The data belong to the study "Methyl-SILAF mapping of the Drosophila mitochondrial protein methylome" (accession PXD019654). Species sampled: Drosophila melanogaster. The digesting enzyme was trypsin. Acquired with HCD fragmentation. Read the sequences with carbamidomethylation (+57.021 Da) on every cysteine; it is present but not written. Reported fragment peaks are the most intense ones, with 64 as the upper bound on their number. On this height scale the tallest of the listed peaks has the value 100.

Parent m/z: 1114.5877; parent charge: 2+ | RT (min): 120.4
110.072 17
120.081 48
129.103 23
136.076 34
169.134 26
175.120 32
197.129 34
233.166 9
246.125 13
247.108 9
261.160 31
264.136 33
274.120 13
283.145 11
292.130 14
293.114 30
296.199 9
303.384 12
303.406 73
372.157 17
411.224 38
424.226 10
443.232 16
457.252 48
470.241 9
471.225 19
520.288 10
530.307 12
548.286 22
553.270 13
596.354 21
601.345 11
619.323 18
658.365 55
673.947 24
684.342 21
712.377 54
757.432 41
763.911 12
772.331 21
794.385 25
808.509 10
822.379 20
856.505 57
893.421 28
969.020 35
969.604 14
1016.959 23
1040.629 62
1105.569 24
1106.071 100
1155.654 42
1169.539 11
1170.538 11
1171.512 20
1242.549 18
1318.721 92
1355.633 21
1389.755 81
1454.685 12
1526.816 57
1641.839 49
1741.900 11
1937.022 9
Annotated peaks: 110.07 = imm H, 136.08 = imm Y, 169.13 = internal-PV-CO, 175.12 = y1, 197.13 = internal-PV, 264.14 = a2, 274.12 = b2-H2O, 292.13 = b2, 296.20 = internal-PVV, 372.16 = b3-NH3, 411.22 = internal-PVVD, 470.24 = b4-H2O, 471.23 = b4-NH3, 530.31 = y6, 548.29 = internal-PVVDH, 601.35 = y7, 619.32 = internal-PVVDHA, 658.37 = y8, 684.34 = b6-H2O, 757.43 = y9, 763.91 = y16++, 822.38 = b7-NH3, 856.51 = y10, 893.42 = b8-NH3, 969.02 = y20++, 1040.63 = y12, 1105.57 = prec-H2O++, 1106.07 = prec-NH3++, 1155.65 = y13, 1170.54 = b10-H2O, 1171.51 = b10-NH3, 1242.55 = b11-NH3, 1318.72 = y14, 1355.63 = b12-NH3, 1389.76 = y15, 1526.82 = y16, 1641.84 = y17, 1937.02 = y20
Likeliest peptide: QYPVVDHAYDAIVVGAGGAGLR
Assignment confidence: very likely
Could also be: none
Calculated monoisotopic mass: 2227.1386 Da
Intensity explained: 68%
Backbone bonds with an ion: 13 of 21
Protein: Succinate dehydrogenase [ubiquinone] flavoprotein subunit, mitochondrial (SdhA, Q94523)
Residues: 51-72
Neutral mass: 2227.161 Da
Order not fixed by the main ion series: Q1-Y2, P3-V5, A11-I12, G17-L21